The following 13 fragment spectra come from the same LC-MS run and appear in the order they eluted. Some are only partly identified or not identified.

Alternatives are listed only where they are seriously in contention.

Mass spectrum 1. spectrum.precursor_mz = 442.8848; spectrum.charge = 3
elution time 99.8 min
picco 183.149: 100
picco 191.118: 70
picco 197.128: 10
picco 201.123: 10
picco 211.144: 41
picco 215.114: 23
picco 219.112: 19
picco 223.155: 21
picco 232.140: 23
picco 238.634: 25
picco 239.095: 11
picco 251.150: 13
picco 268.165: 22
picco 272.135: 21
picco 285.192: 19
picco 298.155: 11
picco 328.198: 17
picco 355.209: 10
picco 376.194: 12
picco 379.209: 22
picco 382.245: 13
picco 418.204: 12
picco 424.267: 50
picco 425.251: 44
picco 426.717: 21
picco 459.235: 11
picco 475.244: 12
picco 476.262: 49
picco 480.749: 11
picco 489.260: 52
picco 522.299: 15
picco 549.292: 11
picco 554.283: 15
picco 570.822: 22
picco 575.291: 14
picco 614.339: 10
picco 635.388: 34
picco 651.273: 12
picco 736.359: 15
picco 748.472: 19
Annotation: 238.634 y4²⁺ | 379.209 y3 | 459.235 y4-NH3 | 476.262 y4 | 651.273 b6
Shortlist:
* NDAQISLSPGFR and a sodium ion in place of a proton (+21.982 Da), position not fixed by the fragments (low, 40%)
* other (low, 60%)

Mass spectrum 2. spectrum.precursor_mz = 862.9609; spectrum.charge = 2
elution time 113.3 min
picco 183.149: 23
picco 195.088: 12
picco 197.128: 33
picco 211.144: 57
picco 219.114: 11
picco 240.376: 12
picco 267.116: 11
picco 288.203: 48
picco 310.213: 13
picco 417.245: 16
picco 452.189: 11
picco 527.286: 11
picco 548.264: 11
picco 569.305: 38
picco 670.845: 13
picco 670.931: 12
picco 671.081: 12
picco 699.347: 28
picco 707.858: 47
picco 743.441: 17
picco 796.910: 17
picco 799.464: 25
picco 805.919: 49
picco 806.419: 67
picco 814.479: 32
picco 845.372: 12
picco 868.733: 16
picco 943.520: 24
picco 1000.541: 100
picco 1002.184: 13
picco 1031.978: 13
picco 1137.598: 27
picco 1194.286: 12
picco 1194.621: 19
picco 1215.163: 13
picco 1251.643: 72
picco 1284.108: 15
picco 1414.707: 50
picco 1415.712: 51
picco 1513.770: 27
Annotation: 183.149 a2 | 195.088 internal GH | 197.128 internal PV | 211.144 b2 | 288.203 y2 | 310.213 b3 | 417.245 y3 | 569.305 y10²⁺ | 699.347 y13-NH3²⁺ | 707.858 y13²⁺ | 743.441 y6 | 796.910 y15-H2O²⁺ | 805.919 y15²⁺ | 806.419 y15²⁺ isotope | 814.479 y7 | 943.520 y8 | 1000.541 y9 | 1137.598 y10 | 1194.621 y11 | 1251.643 y12 | 1414.707 y13 | 1415.712 y13 isotope | 1513.770 y14
Shortlist:
* IPVYGGHGEALNVELR selected as M+1 (high, 99%)

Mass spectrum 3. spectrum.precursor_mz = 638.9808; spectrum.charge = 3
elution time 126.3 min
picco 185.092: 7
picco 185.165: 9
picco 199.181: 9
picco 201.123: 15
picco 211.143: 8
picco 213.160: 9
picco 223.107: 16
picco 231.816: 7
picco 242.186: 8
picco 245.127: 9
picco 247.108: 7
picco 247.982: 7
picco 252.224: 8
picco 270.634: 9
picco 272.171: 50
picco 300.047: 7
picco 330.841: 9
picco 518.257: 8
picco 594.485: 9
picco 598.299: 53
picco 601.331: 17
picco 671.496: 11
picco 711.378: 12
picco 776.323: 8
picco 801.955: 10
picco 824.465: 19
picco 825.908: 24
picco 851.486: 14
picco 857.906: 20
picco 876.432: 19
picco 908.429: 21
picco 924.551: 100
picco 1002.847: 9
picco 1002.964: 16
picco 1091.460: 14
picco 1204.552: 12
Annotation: 201.123 b2 | 598.299 y4 | 711.378 y5 | 824.465 y6 | 825.908 y13-CH4SO²⁺ | 857.906 y13²⁺ | 876.432 y14-CH4SO²⁺ | 908.429 y14²⁺ | 1091.460 b9 | 1204.552 b10
Shortlist:
* VTDIM(ox)RDEDLLP(ox)FYR (very low, 35%)
* other (medium, 65%)

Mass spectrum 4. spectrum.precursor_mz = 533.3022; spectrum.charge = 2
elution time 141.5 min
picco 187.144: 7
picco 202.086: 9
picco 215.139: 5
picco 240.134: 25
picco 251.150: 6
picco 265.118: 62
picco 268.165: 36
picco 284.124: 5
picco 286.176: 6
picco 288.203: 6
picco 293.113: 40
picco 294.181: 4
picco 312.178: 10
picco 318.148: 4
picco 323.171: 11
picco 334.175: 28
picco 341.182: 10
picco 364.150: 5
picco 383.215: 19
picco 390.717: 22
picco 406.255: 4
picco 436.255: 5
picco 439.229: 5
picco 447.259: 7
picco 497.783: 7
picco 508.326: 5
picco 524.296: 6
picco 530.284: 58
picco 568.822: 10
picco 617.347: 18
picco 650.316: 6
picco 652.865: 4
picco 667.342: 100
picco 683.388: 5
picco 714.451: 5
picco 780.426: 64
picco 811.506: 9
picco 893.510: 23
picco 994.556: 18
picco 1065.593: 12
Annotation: 187.144 internal TI-CO | 215.139 internal TI | 251.150 internal LH | 268.165 b3-H2O | 286.176 b3 | 312.178 y2 | 334.175 y5²⁺ | 383.215 y3 | 390.717 y6²⁺ | 447.259 y7²⁺ | 497.783 y8²⁺ | 524.296 precursor-H2O²⁺ | 530.284 y4 | 650.316 y5-NH3 | 667.342 y5 | 683.388 b6 | 780.426 y6 | 893.510 y7 | 994.556 y8 | 1065.593 precursor
Shortlist:
* ATILHFAHR (high, 99%)

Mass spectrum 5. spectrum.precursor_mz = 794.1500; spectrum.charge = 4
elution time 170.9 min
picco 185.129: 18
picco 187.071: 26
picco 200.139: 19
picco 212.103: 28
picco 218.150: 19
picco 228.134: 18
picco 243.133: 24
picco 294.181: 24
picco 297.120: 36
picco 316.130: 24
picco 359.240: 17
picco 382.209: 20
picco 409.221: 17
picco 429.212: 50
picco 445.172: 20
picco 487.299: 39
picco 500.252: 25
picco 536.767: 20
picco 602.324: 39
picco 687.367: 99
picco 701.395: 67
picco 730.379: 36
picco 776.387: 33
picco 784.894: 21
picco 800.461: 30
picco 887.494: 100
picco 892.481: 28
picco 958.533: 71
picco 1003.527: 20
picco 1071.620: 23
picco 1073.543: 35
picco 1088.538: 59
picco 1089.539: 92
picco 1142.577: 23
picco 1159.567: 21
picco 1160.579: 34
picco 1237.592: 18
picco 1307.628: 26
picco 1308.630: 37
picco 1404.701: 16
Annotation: 200.139 y2-H2O | 218.150 y2 | 687.367 y6 | 1073.543 y10 | 1404.701 y13
Shortlist:
* ATEAAMEALESPNIQLVSMITEGVPEKDAK selected as M+1 (low, 60%)
* other (low, 40%)

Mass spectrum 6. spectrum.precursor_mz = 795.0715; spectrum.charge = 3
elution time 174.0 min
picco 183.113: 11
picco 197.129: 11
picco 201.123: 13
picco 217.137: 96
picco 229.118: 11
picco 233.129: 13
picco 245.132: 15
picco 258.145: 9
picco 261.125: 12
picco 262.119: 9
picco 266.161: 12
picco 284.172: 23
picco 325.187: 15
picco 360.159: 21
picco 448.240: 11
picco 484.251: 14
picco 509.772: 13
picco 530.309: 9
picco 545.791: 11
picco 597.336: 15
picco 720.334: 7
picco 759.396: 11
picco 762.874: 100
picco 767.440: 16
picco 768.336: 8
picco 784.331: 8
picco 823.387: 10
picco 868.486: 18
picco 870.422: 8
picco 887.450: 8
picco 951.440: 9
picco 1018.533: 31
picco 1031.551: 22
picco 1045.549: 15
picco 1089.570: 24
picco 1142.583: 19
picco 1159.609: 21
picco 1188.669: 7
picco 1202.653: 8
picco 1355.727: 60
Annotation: 197.129 internal PV | 201.123 internal ID-CO | 217.137 a2 | 229.118 internal ID | 245.132 b2 | 261.125 internal LM(ox) | 262.119 internal FGG | 266.161 y2-H2O | 284.172 y2 | 325.187 internal PVQ | 360.159 b3 | 484.251 y4 | 597.336 y5 | 767.440 y7 | 768.336 b7 | 868.486 y8 | 1031.551 y9 | 1142.583 y10-NH3 | 1159.609 y10 | 1355.727 y12
Shortlist:
* MIDFGGFLM(ox)PVQYTGIIAEHK (fairly high, 90%)

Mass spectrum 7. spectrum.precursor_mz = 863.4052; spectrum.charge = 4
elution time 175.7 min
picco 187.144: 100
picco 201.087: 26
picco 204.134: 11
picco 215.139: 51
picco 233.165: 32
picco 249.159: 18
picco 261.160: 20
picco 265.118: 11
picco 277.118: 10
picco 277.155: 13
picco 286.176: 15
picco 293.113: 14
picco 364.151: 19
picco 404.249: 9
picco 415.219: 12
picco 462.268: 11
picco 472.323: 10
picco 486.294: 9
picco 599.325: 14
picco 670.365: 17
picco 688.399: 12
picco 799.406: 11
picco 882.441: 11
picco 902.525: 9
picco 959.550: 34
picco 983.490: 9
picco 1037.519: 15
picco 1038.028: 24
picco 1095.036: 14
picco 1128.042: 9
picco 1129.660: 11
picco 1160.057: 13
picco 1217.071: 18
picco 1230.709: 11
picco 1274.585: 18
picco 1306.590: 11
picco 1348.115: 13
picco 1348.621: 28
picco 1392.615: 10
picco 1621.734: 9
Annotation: 187.144 a2 | 215.139 b2 | 286.176 b3 | 364.151 internal AEY | 415.219 b4 | 462.268 y4 | 599.325 y5 | 670.365 y6 | 799.406 y7 | 1274.585 y22-CH4SO²⁺ | 1306.590 y22²⁺ | 1392.615 y12-CH4SO
Shortlist:
* TLAEYLFDDEDALIRIDM(ox)SEYMEAHTVSR selected as M+1 (low, 45%)
* TLAEYLFDDEDALIRIDMSEYM(ox)EAHTVSR selected as M+1 (low, 45%)
Too few site-determining ions to place the modification firmly.

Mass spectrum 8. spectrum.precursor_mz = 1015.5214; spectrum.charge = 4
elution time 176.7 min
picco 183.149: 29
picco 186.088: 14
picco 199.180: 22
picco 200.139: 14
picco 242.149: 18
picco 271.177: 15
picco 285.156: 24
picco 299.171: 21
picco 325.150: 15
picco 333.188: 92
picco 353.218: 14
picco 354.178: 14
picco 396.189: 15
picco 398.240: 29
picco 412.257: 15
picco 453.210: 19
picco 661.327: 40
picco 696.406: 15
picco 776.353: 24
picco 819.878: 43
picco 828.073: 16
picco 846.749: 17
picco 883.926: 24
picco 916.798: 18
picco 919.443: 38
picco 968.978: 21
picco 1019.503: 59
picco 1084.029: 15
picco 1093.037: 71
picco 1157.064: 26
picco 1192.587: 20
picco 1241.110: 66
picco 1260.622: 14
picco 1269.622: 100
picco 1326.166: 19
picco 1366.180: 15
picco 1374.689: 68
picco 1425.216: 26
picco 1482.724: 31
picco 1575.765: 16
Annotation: 186.088 internal QG | 199.180 a2 | 200.139 internal AK | 242.149 internal IQ | 285.156 internal QGV | 299.171 internal IQG | 333.188 y3 | 354.178 internal GPAQ | 398.240 internal IQGV | 412.257 b4 | 661.327 y6 | 696.406 b8 | 776.353 y7 | 819.878 y14²⁺ | 846.749 y23³⁺ | 883.926 y15²⁺ | 916.798 y25³⁺ | 919.443 y16²⁺ | 968.978 y17²⁺ | 1019.503 y18²⁺ | 1084.029 y19-H2O²⁺ | 1093.037 y19²⁺ | 1157.064 y20²⁺ | 1192.587 y21²⁺ | 1241.110 y22²⁺ | 1260.622 y23-H2O²⁺ | 1269.622 y23²⁺ | 1326.166 y24²⁺ | 1366.180 y25-NH3²⁺ | 1374.689 y25²⁺ | 1425.216 y26²⁺ | 1482.724 y27²⁺ | 1575.765 y28²⁺
Shortlist:
* LIQGVGAGLVWDTPIGPAQFTVAKPFAFERDDVNDSAR selected as M+1 (high, 98%)

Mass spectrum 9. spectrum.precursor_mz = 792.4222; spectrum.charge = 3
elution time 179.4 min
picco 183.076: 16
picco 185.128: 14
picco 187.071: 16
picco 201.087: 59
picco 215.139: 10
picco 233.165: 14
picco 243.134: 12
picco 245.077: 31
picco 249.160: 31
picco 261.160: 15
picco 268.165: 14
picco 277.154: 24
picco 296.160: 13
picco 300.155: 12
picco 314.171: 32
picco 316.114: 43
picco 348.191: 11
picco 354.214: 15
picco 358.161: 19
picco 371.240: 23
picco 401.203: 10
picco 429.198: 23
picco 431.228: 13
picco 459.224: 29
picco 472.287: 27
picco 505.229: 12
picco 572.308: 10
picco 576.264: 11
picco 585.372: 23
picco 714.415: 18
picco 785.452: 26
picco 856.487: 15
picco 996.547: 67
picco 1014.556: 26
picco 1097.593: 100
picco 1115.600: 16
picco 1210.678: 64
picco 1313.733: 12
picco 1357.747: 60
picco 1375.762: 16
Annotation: nothing assigned
Shortlist: unknown

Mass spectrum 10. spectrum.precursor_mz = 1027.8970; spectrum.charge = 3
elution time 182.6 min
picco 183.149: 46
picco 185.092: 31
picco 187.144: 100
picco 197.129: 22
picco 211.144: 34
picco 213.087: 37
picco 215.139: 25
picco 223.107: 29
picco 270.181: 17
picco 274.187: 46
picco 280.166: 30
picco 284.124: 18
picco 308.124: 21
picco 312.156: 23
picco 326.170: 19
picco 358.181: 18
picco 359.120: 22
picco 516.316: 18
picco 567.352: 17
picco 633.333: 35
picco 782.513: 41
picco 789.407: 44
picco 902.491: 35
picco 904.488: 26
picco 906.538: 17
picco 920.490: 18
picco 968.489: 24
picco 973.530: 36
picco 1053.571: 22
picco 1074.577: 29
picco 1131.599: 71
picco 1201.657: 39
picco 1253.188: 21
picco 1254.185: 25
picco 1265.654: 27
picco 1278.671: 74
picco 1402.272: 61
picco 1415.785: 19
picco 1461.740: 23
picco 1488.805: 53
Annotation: 183.149 internal IP-CO | 185.092 internal PS | 187.144 a2 | 197.129 b2-H2O | 211.144 internal IP | 213.087 internal PD | 215.139 b2 | 274.187 y2 | 326.170 internal PDL | 516.316 y4 | 789.407 y7 | 902.491 y8 | 973.530 y9 | 1074.577 y10 | 1131.599 y11 | 1278.671 y12 | 1415.785 b13-CH4SO | 1488.805 y14
Shortlist:
* TIPSIPLRLEM(ox)PDLPLFGTALSGEIEVR selected as M+1 (fairly high, 90%)

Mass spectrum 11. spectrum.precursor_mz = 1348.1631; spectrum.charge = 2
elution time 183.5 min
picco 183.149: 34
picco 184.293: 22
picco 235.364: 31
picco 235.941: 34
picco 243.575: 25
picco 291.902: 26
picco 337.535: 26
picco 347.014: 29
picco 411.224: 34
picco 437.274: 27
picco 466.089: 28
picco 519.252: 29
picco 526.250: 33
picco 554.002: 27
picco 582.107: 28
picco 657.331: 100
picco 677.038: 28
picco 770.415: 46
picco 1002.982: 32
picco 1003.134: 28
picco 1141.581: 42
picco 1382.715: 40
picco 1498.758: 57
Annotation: 411.224 internal PIEA | 526.250 internal PIEAD | 657.331 y6 | 770.415 y7 | 1141.581 y10 | 1382.715 y12
Shortlist:
* NTPIEADDEVLDQLEEILGPDNVR selected as M+1 (low, 60%)
* other (low, 40%)

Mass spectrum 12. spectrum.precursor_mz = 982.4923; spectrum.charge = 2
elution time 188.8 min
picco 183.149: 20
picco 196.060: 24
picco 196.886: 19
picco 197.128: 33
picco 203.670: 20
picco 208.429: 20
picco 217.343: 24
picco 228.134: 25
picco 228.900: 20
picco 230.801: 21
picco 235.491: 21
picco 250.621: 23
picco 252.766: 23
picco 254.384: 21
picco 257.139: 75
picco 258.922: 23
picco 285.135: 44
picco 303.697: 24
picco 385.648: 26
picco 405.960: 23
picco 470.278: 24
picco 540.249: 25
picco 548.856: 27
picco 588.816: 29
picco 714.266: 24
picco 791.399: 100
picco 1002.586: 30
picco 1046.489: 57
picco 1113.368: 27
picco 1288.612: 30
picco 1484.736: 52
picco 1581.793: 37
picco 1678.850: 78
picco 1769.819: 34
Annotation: 197.128 internal PV | 257.139 a2 | 285.135 b2 | 791.399 y13²⁺ | 1046.489 y8 | 1288.612 y10 | 1484.736 y12 | 1581.793 y13 | 1678.850 y14
Shortlist:
* HFPPPVLEGIFEDFYR selected as M+1 (fairly high, 90%)

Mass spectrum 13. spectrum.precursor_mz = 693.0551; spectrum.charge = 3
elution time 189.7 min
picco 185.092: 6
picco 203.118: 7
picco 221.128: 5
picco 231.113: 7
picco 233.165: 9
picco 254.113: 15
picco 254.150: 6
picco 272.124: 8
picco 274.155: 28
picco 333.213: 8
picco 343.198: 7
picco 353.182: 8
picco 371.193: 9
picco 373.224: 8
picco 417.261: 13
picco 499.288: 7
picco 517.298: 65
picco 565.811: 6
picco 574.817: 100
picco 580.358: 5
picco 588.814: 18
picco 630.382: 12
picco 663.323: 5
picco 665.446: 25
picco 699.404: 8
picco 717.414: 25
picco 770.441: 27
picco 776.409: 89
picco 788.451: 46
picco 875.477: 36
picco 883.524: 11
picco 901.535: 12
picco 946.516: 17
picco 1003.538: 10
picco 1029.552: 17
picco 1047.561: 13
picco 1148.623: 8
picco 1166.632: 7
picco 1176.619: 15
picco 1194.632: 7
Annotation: 185.092 internal PS | 203.118 internal T(-h2o)F-CO | 231.113 internal T(-h2o)F | 233.165 a2 | 254.113 internal PSS-H2O | 254.150 internal VAT(-h2o) | 272.124 internal PSS | 333.213 y3 | 371.193 internal PSSV | 417.261 b3 | 499.288 y5-H2O | 517.298 y5 | 588.814 b10²⁺ | 630.382 y6 | 699.404 y7-H2O | 717.414 y7 | 770.441 y8-H2O | 776.409 b6 | 788.451 y8 | 875.477 b7 | 883.524 y9-H2O | 901.535 y9 | 946.516 b8 | 1029.552 b9 | 1148.623 a10 | 1176.619 b10
Shortlist:
* LFRPFDVAT(-h2o)FIASLPSSVK (low, 60%)
* other (low, 40%)

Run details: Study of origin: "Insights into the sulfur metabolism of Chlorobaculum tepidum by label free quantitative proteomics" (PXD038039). The analysed material came from Chlorobaculum tepidum TLS. Digested with trypsin. Note that fragmentation was by HCD.